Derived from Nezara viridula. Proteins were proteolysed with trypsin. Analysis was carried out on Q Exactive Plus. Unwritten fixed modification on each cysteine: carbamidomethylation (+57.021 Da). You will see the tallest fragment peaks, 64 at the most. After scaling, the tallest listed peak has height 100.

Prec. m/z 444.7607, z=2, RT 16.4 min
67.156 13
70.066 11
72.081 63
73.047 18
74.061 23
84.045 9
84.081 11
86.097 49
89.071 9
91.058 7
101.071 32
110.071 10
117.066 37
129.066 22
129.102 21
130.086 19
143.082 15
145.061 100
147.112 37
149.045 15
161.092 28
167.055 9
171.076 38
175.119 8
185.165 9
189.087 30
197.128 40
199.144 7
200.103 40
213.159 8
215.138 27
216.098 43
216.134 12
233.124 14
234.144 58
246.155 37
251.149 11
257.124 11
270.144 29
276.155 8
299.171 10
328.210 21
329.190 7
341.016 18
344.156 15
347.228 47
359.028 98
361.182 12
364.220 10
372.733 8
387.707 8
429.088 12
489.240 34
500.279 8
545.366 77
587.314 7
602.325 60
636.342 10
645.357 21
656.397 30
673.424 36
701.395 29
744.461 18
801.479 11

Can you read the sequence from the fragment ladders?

For the precursor at m/z 444.7607 in charge state 2+, the neutral mass is 887.507 Da.

From the C-terminus, the y series, with water plus one proton (19.018) as its origin:
y1 147.112: +128.094 = K
y2 234.144: +87.032 = S
y3 347.228: +113.084 = L/I
y5 545.366: +198.138 = maybe V + V
y6 673.424: +128.058 = Q
y7 744.461: +71.037 = A
y8 801.479: +57.018 = G
Beyond the last y ion, up to the whole peptide (MH+): 87.04 = S

In the b series, reading runs from the N-terminus and begins at a proton (1.007):
b2 145.061: +144.054 = possibly G + S (order not shown)
b3 216.098: +71.037 = A
b4 344.156: +128.058 = Q

From these steps alone: SGAQ<gap 198.138>LSK. Each L may be isoleucine.

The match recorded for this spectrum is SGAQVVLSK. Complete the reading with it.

VV weighs 198.137, for the gap of 198.138.
Peptide mass: 887.508 Da (calculated).

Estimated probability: 0.99
Annotated peaks: 72.081 is imm(V), 84.045 is imm(Q-NH3), 84.081 is imm(K-NH3), 86.097 is imm(L/I), 101.071 is imm(Q), 117.066 is a2, 129.066 is GA internal, 129.102 is y1-H2O, 130.086 is y1-NH3, 145.061 is b2, 147.112 is y1, 185.165 is VL-CO internal, 199.144 is VV internal, 200.103 is AQ internal, 213.159 is VL internal, 215.138 is y4-NH3 2+, 216.098 is b3, 216.134 is y2-H2O, 234.144 is y2, 257.124 is GAQ internal, 299.171 is AQV internal, 328.210 is y6-H2O 2+, 344.156 is b4, 347.228 is y3, 364.220 is y7-NH3 2+, 372.733 is y7 2+, 545.366 is y5, 656.397 is y6-NH3, 673.424 is y6, 744.461 is y7, 801.479 is y8
Likely also present: TSVLQDAR (2+), giving 175.119 is y1, 189.087 is b2, 246.155 is y2, 361.182 is y3, 489.240 is y4, 602.325 is y5, 701.395 is y6